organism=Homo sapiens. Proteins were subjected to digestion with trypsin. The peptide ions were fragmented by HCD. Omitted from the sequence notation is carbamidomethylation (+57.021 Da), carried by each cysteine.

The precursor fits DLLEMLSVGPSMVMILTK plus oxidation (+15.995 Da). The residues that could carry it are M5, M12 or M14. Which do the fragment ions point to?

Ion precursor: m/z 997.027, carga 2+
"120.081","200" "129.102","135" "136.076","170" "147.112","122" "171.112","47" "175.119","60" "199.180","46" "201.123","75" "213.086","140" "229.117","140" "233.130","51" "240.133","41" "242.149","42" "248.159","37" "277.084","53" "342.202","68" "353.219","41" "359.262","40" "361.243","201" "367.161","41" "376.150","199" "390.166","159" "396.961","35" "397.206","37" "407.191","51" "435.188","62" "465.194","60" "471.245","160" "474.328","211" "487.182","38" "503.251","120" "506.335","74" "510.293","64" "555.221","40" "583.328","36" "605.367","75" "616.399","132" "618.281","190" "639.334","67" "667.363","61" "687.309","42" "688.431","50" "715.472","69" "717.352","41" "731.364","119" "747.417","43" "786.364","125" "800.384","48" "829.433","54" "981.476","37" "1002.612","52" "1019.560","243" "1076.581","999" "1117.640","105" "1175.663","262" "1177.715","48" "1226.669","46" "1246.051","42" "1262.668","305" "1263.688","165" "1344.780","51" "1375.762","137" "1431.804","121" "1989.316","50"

Placement on M5 fits y10 at 1076.581, y11 at 1175.663 and y12 at 1262.668; placement on M12 does not. Placement on M5 fits y10 at 1076.581, y11 at 1175.663 and y12 at 1262.668; placement on M14 does not. M5 is the modified position, so the peptide reads DLLEM[Oxidation]LSVGPSMVMILTK.

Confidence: 0.99
Peak labels: y1-H2O 129.102; y1 147.112; a2 201.123; b2 229.117; y2 248.159; int(EM[Oxidation]) 277.084; b3 342.202; y3 361.243; int(LEM[Oxidation]) 390.166; b4 471.245; y4 474.328; int(LLEM[Oxidation]) 503.251; y5 605.367; b5 618.281; b6-CH4SO 667.363; b6 731.364; b7-H2O 800.384; y9 1019.560; y10 1076.581; y11 1175.663; y12 1262.668; y13 1375.762